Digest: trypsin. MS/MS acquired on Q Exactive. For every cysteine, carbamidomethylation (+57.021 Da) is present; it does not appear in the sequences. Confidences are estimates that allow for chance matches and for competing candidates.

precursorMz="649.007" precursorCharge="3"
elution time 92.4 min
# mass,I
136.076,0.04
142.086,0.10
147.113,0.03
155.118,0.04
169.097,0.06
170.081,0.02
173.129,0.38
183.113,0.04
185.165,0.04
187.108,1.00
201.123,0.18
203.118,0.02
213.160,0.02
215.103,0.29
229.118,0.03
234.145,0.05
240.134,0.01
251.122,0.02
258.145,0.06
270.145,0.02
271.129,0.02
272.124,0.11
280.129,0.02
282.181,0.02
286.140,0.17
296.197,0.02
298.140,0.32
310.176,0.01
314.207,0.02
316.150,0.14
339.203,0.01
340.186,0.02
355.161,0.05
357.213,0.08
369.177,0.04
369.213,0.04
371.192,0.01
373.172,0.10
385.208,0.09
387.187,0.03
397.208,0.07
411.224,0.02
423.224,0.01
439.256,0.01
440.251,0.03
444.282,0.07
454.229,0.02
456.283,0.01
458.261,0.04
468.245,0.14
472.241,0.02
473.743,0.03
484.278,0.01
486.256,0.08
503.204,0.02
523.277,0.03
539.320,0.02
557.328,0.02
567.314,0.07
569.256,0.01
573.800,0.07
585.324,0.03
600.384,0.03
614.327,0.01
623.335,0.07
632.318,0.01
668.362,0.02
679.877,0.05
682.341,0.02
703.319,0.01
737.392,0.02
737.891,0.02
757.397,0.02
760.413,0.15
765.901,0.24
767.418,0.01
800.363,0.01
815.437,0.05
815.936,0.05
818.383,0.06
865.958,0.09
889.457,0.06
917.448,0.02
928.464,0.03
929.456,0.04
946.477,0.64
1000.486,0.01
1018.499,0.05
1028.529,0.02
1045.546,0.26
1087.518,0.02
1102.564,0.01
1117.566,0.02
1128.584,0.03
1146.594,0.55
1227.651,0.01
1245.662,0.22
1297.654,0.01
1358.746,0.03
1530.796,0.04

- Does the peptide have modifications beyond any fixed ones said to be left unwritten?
  Nope.

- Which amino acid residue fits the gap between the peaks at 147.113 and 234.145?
  Here the gap is 87.032, a match for serine (S) with its residue mass of 87.032.

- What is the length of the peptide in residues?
  The peptide has 18 residues.

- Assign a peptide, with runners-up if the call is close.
  DVTVGDIVTVGECRPLSK
Reliability: confident
Alternatives: nothing close

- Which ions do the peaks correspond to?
  147.113 y1 | 234.145 y2 | 444.282 y4 | 600.384 y5 | 760.413 y6 | 889.457 y7 | 946.477 y8 | 473.743 y8(2+) | 1045.546 y9 | 523.277 y9(2+) | 1146.594 y10 | 573.800 y10(2+) | 1245.662 y11 | 623.335 y11(2+) | 1358.746 y12 | 679.877 y12(2+) | 737.392 y13(2+) | 1530.796 y14 | 765.901 y14(2+) | 815.437 y15(2+) | 865.958 y16(2+) | 215.103 b2 | 316.150 b3 | 472.241 b5 | 928.464 y8-18 | 929.456 y8-17 | 1028.529 y9-17 | 1128.584 y10-18 | 1227.651 y11-18 | 614.327 y11-18(2+) | 298.140 b3-18 | 397.208 b4-18 | 454.229 b5-18 | 569.256 b6-18 | 682.341 b7-18 | 187.108 a2 | 173.129 VT-28 internal | 183.113 VT-18 internal | 185.165 IV-28 internal | 201.123 VT internal | 213.160 IV internal | 229.118 DI internal | 240.134 TVG-18 internal | 258.145 TVG internal | 272.124 VGD internal | 286.140 GDI internal | 296.197 IVT-18 internal | 314.207 IVT internal | 357.213 VTVG internal | 373.172 TVGD internal | 385.208 VGDI internal | 387.187 TVGE internal | 503.204 GECR internal | 737.891 y13(2+) 13C | 815.936 y15(2+) 13C

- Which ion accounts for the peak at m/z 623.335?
  It is y11(2+) at m/z 623.335: the last 11 residues (VTVGECRPLSK), charge 2+.

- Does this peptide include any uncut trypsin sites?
  No, none.

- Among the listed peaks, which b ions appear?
  b2, b3 and b5.